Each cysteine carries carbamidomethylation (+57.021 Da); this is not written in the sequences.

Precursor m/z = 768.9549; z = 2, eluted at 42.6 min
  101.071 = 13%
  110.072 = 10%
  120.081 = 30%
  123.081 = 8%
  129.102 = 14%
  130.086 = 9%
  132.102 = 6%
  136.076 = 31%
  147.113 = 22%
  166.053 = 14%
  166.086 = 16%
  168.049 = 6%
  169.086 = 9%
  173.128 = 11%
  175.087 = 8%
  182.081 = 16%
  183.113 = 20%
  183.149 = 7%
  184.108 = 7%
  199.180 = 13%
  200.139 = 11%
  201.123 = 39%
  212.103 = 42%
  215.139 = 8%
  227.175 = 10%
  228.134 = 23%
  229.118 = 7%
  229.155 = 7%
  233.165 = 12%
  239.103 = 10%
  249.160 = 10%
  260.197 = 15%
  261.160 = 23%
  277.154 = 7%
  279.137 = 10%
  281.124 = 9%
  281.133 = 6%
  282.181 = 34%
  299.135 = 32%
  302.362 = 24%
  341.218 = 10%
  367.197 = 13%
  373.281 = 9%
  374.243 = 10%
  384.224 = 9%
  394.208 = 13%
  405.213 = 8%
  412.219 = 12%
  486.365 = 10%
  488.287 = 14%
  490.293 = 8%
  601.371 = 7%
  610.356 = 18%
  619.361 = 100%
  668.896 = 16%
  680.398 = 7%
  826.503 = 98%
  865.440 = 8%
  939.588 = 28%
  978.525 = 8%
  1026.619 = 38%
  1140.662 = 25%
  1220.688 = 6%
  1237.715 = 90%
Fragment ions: 129.10: y1-H2O, 130.09: y1-NH3, 147.11: y1, 173.13: a2, 183.11: b2-H2O, 184.11: int. PN-CO, 199.18: int. LL-CO, 201.12: b2, 212.10: int. PN, 227.18: int. LL, 260.20: y2, 281.12: int. PNS-H2O, 282.18: b3-H2O, 299.14: int. PNS, 373.28: y3, 412.22: int. PNSL, 486.37: y4, 610.36: y12-H2O++, 619.36: y12++, 668.90: y13++, 826.50: y8, 939.59: y9, 1026.62: y10, 1140.66: y11, 1220.69: y12-NH3, 1237.72: y12
Ranked matches: {"ISVPNSLGPGELLLK": "99%"}
PTMs: none
Calculated monoisotopic mass: 1535.8923 Da
Precursor mass error: +1.9 ppm
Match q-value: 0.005
Measured neutral mass: 1535.895 Da
Cleavage: one end was not made by the enzyme
Order not shown by the fragments: I1-S2, G8-E11

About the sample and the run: This one is from Legionella pneumophila. The digest was prepared with trypsin. The peptide ions were fragmented by HCD; the mass spectrometer was Q Exactive.